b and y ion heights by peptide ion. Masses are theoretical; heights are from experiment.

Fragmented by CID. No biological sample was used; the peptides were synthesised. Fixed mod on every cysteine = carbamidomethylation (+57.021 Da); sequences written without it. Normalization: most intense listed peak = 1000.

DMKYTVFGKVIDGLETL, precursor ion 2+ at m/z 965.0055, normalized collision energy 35
<peaks>
(362.192, 20) y3+
(375.170, 30) b3+
(471.723, 30) b8++
(475.276, 20) y4+
(494.290, 20) y9++
(522.800, 40) y10++
(532.298, 80) y5+
(535.771, 30) b9++
(538.233, 120) b4+
(585.305, 50) b10++
(596.335, 40) y11++
(639.281, 160) b5+
(641.847, 40) b11++
(645.869, 50) y12++
(647.325, 90) y6+
(696.393, 70) y13++
(699.360, 100) b12++
(727.871, 90) b13++
(738.349, 300) b6+
(760.409, 140) y7+
(777.924, 130) y14++
(784.413, 240) b14++
(841.972, 280) y15++
(848.934, 340) b15++
(859.477, 120) y8+
(885.417, 380) b7+
(899.458, 1000) b16++
(907.492, 540) y16++
(942.439, 250) b8+
(987.572, 70) y9+
(1044.594, 340) y10+
(1070.534, 180) b9+
(1169.602, 250) b10+
(1191.662, 430) y11+
(1282.686, 470) b11+
(1290.730, 120) y12+
(1391.778, 150) y13+
(1397.713, 430) b12+
(1454.735, 50) b13+
(1554.841, 110) y14+
(1567.819, 150) b14+
(1682.936, 10) y15+
(1696.861, 30) b15+
</peaks>

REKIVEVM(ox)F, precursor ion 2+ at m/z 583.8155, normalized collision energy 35
<peaks>
(166.086, 29) y1+
(286.151, 43) b2+
(313.122, 536) y2+
(313.703, 29) b5++
(378.224, 29) b6++
(412.190, 246) y3+
(414.246, 203) b3+
(427.758, 174) b7++
(501.276, 420) b8++
(527.330, 232) b4+
(541.233, 43) y4+
(626.398, 493) b5+
(640.301, 72) y5+
(753.385, 29) y6+
(755.441, 594) b6+
(854.509, 1000) b7+
(881.480, 14) y7+
(1001.545, 14) b8+
</peaks>

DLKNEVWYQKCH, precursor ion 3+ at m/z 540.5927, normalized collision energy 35
<peaks>
(156.077, 53) y1+
(229.118, 79) b2+
(286.634, 53) y4++
(300.653, 79) b5++
(316.107, 132) y2+
(350.187, 53) b6++
(368.166, 290) y5++
(443.227, 53) b7++
(444.202, 290) y3+
(461.205, 526) y6++
(471.256, 132) b4+
(510.740, 474) y7++
(524.759, 53) b8++
(572.261, 290) y4+
(575.261, 105) y8++
(600.299, 263) b5+
(632.282, 790) y9++
(652.835, 26) b10++
(696.330, 1000) y10++
(699.367, 421) b6+
(732.851, 158) b11++
(735.324, 605) y5+
(752.872, 26) y11++
(885.446, 184) b7+
(921.404, 290) y6+
</peaks>

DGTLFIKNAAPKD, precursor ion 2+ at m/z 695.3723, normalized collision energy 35
<peaks>
(262.140, 50) y2+
(274.103, 70) b3+
(359.193, 500) y3+
(387.187, 40) b4+
(388.221, 20) b7++
(430.230, 70) y4+
(445.243, 20) b8++
(480.761, 10) b9++
(501.267, 60) y5+
(502.282, 80) y9++
(516.280, 90) b10++
(534.256, 120) b5+
(558.824, 70) y10++
(564.806, 30) b11++
(609.348, 50) y11++
(615.310, 160) y6+
(628.854, 60) b12++
(637.859, 1000) y12++
(647.340, 170) b6+
(743.405, 260) y7+
(775.435, 20) b7+
(856.489, 230) y8+
(889.478, 30) b8+
(960.515, 100) b9+
(1003.557, 250) y9+
(1031.552, 730) b10+
(1116.641, 30) y10+
(1128.605, 20) b11+
(1217.689, 10) y11+
</peaks>

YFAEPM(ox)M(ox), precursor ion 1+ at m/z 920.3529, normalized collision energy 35
<peaks>
(313.089, 50) y2+
(410.141, 1000) y3+
(539.184, 50) y4+
(610.221, 60) y5+
(755.307, 240) b6+
(757.290, 10) y6+
</peaks>

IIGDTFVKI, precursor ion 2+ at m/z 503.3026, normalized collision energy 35
<peaks>
(227.175, 230) b2+
(260.197, 100) y2+
(359.265, 10) y3+
(399.224, 20) b4+
(437.755, 30) b8++
(446.761, 20) y8++
(607.381, 40) y5+
(647.340, 10) b6+
(722.408, 10) y6+
(746.408, 150) b7+
(779.430, 1000) y7+
(874.503, 80) b8+
(892.514, 50) y8+
</peaks>

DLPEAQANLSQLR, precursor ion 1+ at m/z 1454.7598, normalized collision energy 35
<peaks>
(801.458, 10) y7+
(952.473, 20) b9+
(1000.553, 210) y9+
(1129.596, 20) y10+
(1226.649, 60) y11+
(1339.733, 1000) y12+
</peaks>

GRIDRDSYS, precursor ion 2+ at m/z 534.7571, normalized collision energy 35
<peaks>
(214.130, 70) b2+
(269.113, 40) y2+
(299.675, 100) b5++
(327.214, 20) b3+
(357.188, 1000) b6++
(371.654, 20) y6++
(400.704, 180) b7++
(428.196, 20) y7++
(442.241, 410) b4+
(471.172, 20) y4+
(482.236, 350) b8++
(506.246, 40) y8++
(598.342, 30) b5+
(627.273, 310) y5+
(713.369, 20) b6+
(742.300, 70) y6+
(855.384, 170) y7+
</peaks>

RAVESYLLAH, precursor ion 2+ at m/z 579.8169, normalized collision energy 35
<peaks>
(227.114, 160) y2+
(228.146, 20) b2+
(327.214, 10) b3+
(340.198, 70) y3+
(353.680, 20) b6++
(410.222, 60) b7++
(453.282, 60) y4+
(456.257, 80) b4+
(466.248, 80) y8++
(466.764, 30) b8++
(501.766, 30) y9++
(502.282, 40) b9++
(543.289, 60) b5+
(703.377, 30) y6+
(706.352, 120) b6+
(819.436, 250) b7+
(931.488, 20) y8+
(932.520, 360) b8+
(1002.525, 60) y9+
(1003.557, 1000) b9+
</peaks>

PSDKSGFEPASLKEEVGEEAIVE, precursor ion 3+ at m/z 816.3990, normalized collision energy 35
<peaks>
(247.129, 20) y2+
(424.693, 20) b8++
(672.843, 110) b13++
(737.365, 10) b14++
(746.357, 20) y7+
(801.886, 20) b15++
(848.378, 20) b8+
(851.420, 60) b16++
(879.931, 20) b17++
(944.452, 80) b18++
(945.431, 10) b9+
(1008.973, 80) b19++
(1010.492, 20) y19++
(1044.492, 480) b20++
(1101.034, 1000) b21++
(1103.510, 20) y10+
(1150.568, 170) b22++
</peaks>

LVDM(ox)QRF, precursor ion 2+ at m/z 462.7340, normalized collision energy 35
<peaks>
(166.086, 80) y1+
(213.160, 260) b2+
(322.187, 50) y2+
(328.187, 50) b3+
(356.658, 120) y5++
(380.195, 290) b6++
(406.192, 50) y6++
(450.246, 80) y3+
(475.222, 20) b4+
(597.281, 70) y4+
(603.281, 20) b5+
(712.308, 1000) y5+
(759.382, 80) b6+
(811.377, 50) y6+
</peaks>

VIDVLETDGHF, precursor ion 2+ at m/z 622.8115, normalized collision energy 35
<peaks>
(213.160, 140) b2+
(303.145, 20) y2+
(328.187, 340) b3+
(353.146, 30) y6++
(360.167, 90) y3+
(409.688, 60) y7++
(427.255, 530) b4+
(459.222, 50) y8++
(475.194, 240) y4+
(516.735, 60) y9++
(540.339, 800) b5+
(573.277, 270) y10++
(576.241, 500) y5+
(669.382, 260) b6+
(705.284, 770) y6+
(770.429, 140) b7+
(818.368, 970) y7+
(885.456, 80) b8+
(917.436, 180) y8+
(942.478, 40) b9+
(1032.463, 1000) y9+
(1079.537, 60) b10+
(1145.547, 30) y10+
</peaks>

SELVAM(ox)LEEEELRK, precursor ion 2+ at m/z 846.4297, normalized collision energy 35
<peaks>
(303.214, 115) y2+
(330.166, 404) b3+
(416.298, 250) y3+
(429.234, 154) b4+
(500.271, 115) b5+
(523.280, 19) y8++
(545.341, 346) y4+
(596.798, 77) y9++
(632.316, 481) y10++
(647.307, 135) b6+
(674.383, 500) y5+
(681.850, 654) y11++
(738.392, 923) y12++
(760.391, 115) b7+
(773.377, 173) b13++
(803.426, 827) y6+
(889.434, 96) b8+
(932.468, 789) y7+
(1018.476, 115) b9+
(1045.552, 711) y8+
(1147.519, 96) b10+
(1192.588, 519) y9+
(1263.625, 1000) y10+
(1276.561, 77) b11+
(1362.693, 135) y11+
(1389.645, 38) b12+
(1475.777, 38) y12+
(1545.746, 135) b13+
</peaks>

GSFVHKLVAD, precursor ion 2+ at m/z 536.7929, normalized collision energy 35
<peaks>
(205.082, 170) y2+
(292.129, 150) b3+
(304.150, 40) y3+
(341.698, 130) y6++
(385.221, 70) b7++
(391.198, 310) b4+
(417.234, 40) y4+
(434.756, 480) b8++
(464.766, 430) y8++
(470.274, 1000) b9++
(508.282, 110) y9++
(528.257, 820) b5+
(545.329, 260) y5+
(656.352, 100) b6+
(682.388, 950) y6+
(769.436, 240) b7+
(781.457, 210) y7+
(868.504, 530) b8+
(928.525, 30) y8+
(939.541, 40) b9+
</peaks>